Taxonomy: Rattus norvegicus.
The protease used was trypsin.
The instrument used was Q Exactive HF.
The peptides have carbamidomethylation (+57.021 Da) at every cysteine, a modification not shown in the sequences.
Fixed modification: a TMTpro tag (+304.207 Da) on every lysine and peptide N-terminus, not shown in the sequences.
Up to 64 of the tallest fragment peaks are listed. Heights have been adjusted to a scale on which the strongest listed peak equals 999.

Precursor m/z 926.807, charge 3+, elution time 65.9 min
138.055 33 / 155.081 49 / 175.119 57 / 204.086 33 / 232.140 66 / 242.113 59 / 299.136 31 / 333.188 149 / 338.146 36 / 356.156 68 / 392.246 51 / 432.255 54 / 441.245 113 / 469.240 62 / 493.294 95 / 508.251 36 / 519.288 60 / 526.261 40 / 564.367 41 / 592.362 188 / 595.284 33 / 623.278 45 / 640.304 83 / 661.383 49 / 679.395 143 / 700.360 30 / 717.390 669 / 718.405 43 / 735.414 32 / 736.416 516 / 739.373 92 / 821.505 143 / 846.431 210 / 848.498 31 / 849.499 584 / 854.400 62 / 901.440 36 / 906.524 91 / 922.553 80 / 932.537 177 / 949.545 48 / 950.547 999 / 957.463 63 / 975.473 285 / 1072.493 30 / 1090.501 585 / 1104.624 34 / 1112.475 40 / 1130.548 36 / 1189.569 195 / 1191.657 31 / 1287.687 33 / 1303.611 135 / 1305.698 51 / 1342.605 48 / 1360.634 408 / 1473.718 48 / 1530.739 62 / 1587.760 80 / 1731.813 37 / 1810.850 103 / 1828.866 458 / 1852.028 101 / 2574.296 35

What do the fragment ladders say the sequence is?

From precursor m/z 926.807 and charge 3+, the neutral mass comes to 2777.399 Da.

y series, C-terminal residue first, counted from water plus a proton (19.018):
y1 175.119: +156.101 = R
y2 232.140: +57.021 = G
y3 333.188: +101.048 = T
y4 432.255: +99.067 = V
y5 519.288: +87.033 = S
y7 717.390: +198.102 = a gap consistent with P + T
y8 846.431: +129.041 = E
y9 975.473: +129.042 = E
y10 1090.501: +115.028 = D
y11 1189.569: +99.068 = V
y12 1303.611: +114.042 = N
y13 1360.634: +57.023 = G
y14 1473.718: +113.084 = L/I
y15 1530.739: +57.021 = G
y16 1587.760: +57.021 = G
y18 1731.813: +144.053 = a gap consistent with G + S
y19 1828.866: +97.053 = P
Last y ion to MH+: 949.54 = a gap, not read here

b series, N-terminal residue first, counted from a proton (1.007):
b1 392.246: +391.239 = S with the terminal +304.21
b2 493.294: +101.048 = T
b3 592.362: +99.068 = V
b4 679.395: +87.033 = S
b5 736.416: +57.021 = G
b6 849.499: +113.083 = L/I
b7 950.547: +101.048 = T
b9 1104.624: +154.077 = a gap consistent with G + P
b10 1191.657: +87.033 = S
b? 1305.698: +114.041 = tentatively N, or G + G

From b 1104.624, y 1731.813 and the neutral mass: 57.02 = G

Putting the steps together: STVSGLTPGSGGLGNVDEE<gap 198.102>SVTGR. This is not a full sequence. I and L are not distinguished.

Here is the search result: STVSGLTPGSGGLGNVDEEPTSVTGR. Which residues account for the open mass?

PT accounts for the 198.102 gap (calc. 198.100).
Total: 2777.400 Da calculated, 2777.399 Da from the precursor.

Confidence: 99%
Annotated peaks: y1 at 175.119 | y2 at 232.140 | y3 at 333.188 | y4 at 432.255 | y5 at 519.288 | y7 at 717.390 | y8 at 846.431 | y9 at 975.473 | y10 at 1090.501 | y11 at 1189.569 | y11^2 at 595.284 | y12 at 1303.611 | y13 at 1360.634 | y14 at 1473.718 | y15 at 1530.739 | y16 at 1587.760 | y18 at 1731.813 | y19 at 1828.866 | b1 at 392.246 | b2 at 493.294 | b3 at 592.362 | b4 at 679.395 | b5 at 736.416 | b6 at 849.499 | b7 at 950.547 | b9 at 1104.624 | b10 at 1191.657 | b12 at 1305.698 | y7-NH3 at 700.360 | y9-H2O at 957.463 | y10-H2O at 1072.493 | y19-H2O at 1810.850 | b4-H2O at 661.383 | b5-H2O at 718.405 | b7-H2O at 932.537 | b12-H2O at 1287.687 | a3 at 564.367 | a6 at 821.505 | a7 at 922.553 | int. PG at 155.081 | int. PGS at 242.113 | int. PGSG at 299.136 | int. PGSGG at 356.156 | int. PGSGGL at 469.240